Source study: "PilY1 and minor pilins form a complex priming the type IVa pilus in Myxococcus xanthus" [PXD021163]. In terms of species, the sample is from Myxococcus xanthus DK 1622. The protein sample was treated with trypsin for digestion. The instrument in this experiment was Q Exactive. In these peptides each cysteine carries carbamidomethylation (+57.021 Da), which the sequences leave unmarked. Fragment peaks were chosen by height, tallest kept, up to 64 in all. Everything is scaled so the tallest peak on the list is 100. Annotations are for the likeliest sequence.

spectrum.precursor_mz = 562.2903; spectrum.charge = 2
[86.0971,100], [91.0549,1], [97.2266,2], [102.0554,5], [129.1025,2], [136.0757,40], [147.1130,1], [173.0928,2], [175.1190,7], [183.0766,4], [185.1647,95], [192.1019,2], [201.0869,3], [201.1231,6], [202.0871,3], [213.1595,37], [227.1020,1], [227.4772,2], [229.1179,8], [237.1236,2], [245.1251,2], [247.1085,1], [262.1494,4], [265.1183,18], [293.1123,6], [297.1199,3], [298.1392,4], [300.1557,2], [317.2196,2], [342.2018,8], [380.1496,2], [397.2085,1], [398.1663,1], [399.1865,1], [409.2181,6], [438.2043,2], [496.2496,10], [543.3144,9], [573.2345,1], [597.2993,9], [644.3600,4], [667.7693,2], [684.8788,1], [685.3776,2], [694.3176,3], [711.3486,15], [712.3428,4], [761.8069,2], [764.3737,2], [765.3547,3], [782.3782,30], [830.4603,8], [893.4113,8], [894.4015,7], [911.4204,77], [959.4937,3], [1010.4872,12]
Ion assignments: 175.12 y1, 262.15 y2, 409.22 y3, 496.25 y4, 597.30 y5, 711.35 y6, 782.38 y7, 911.42 y8, 1010.49 y9, 213.16 b2, 342.20 b3, 245.13 y2-NH3, 694.32 y6-NH3, 764.37 y7-H2O, 765.35 y7-NH3, 893.41 y8-H2O, 894.40 y8-NH3, 185.16 a2, 173.09 internal EA-CO, 183.08 internal EA-H2O, 201.09 internal EA, 201.12 internal VE-CO, 229.12 internal VE, 300.16 internal VEA, 86.10 Imm-L/I, 102.06 Imm-E
Interpretation: IVEANTSFSR
Reliability: 99%
Modified residues: none; Molecular formula: C48H78N14O17; Monoisotopic mass: 1122.5669 Da; Backbone bonds with an ion: 9 of 9; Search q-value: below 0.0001; Observed mass: 1122.566 Da; Order not shown by the fragments: none